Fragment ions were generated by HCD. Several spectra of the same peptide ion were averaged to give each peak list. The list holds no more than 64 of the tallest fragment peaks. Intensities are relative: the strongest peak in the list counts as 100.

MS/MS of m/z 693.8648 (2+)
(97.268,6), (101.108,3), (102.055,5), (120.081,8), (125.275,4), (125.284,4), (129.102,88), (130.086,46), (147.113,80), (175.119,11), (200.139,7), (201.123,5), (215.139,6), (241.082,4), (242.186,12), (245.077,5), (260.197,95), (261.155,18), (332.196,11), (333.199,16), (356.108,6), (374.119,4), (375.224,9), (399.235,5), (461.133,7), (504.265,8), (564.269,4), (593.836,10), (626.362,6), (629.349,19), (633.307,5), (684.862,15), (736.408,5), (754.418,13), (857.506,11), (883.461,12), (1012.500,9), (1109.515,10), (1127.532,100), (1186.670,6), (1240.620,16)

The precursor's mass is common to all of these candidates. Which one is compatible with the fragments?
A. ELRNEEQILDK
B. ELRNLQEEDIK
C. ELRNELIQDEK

Choice B, ELRNLQEEDIK. Looking at matched b and y ions, we get 6 for A, 14 for B and 4 for C.

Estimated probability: 99%
What each peak is: 101.108 -> K immonium | 102.055 -> a(1)+ | 129.102 -> y(1)-H2O+ | 130.086 -> y(1)-NH3+ | 147.113 -> y(1)+ | 215.139 -> a(2)+ | 242.186 -> y(2)-H2O+ | 245.077 -> internal ED | 260.197 -> y(2)+ | 356.108 -> internal EED-H2O | 374.119 -> internal EED | 375.224 -> y(3)+ | 399.235 -> b(3)+ | 504.265 -> y(4)+ | 564.269 -> b(9)++ | 626.362 -> b(5)+ | 629.349 -> y(10)++ | 633.307 -> y(5)+ | 684.862 -> parent-H2O++ | 736.408 -> b(6)-H2O+ | 754.418 -> b(6)+ | 883.461 -> b(7)+ | 1012.500 -> b(8)+ | 1109.515 -> b(9)-H2O+ | 1127.532 -> b(9)+ | 1240.620 -> b(10)+